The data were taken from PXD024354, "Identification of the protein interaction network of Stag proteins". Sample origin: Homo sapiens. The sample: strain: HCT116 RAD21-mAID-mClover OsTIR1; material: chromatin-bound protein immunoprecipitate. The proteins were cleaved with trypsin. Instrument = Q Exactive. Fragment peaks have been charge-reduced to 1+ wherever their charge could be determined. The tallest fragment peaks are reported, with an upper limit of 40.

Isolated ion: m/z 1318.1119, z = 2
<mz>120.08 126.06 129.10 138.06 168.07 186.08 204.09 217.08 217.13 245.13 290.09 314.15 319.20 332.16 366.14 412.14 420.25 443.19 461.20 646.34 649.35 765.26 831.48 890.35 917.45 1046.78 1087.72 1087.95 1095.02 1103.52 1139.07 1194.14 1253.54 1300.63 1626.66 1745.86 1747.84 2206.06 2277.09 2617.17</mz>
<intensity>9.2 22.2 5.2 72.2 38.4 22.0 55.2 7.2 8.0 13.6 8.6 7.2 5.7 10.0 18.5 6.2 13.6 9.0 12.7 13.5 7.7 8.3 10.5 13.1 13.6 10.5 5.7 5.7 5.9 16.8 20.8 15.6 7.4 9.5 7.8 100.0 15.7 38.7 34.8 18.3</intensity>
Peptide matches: {"GEGDAPFSEPGTTSTQRPSSPETATK": "90%"}
Modified residues: none
Calculated mass: 2634.2045 Da
Share of listed intensity explained: 49%
Source protein: Serine/arginine repetitive matrix protein 2 (SRRM2, Q9UQ35)
Protein positions: 304-329
Organism: Homo sapiens
Measured neutral mass: 2634.209 Da
Fragment ions:
- 319.20: y(3) +ATK
- 420.25: y(4) +T
- 646.34: y(6) +PE
- 917.45: y(9) +PSS
- 1745.86: y(17)
- 2206.06: y(21)
- 1103.52: y(21)(2+)
- 2277.09: y(22) +A
- 1139.07: y(22)(2+)
- 890.35: b(9)
- 129.10: y(1)-H2O
- 1095.02: y(21)-NH3(2+)
- 412.14: b(5)-H2O
- 217.08: int SE
- 217.13: int PF-CO
- 245.13: int PF
- 314.15: int PFS-H2O
- 332.16: int PFS
- 461.20: int PFSE
- 120.08: immonium F